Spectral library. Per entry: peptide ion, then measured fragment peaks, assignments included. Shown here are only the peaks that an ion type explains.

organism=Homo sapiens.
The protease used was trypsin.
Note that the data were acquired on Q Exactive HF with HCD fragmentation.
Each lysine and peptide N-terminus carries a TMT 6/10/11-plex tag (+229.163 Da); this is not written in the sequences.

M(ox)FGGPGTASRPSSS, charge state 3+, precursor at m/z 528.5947
106.050 11 [y1]
112.087 8 [imm. R-NH3]
120.081 29 [imm. F]
212.103 6 [internal GGP]
230.170 100 [intact tag]
238.118 10 [internal PGT-H2O]
256.128 4 [internal PGT]
315.177 5 [internal ASR]
377.165 12 [y4]
377.204 27 [b1]
387.691 8 [y8-H2O++]
416.199 9 [y9-H2O++]
460.273 4 [b2-CH4SO]
464.727 12 [y10-H2O++]
517.296 21 [b3-CH4SO]
524.273 15 [b2]
533.266 8 [y5]
574.318 60 [b4-CH4SO]
581.295 16 [b3]
610.321 6 [a4]
620.299 46 [y6]
638.316 87 [b4]
691.336 32 [y7]
728.390 9 [b6-CH4SO]
792.385 23 [b6]
831.394 29 [y9-H2O]
849.403 28 [y9]
928.445 8 [y10-H2O]
How sure: very high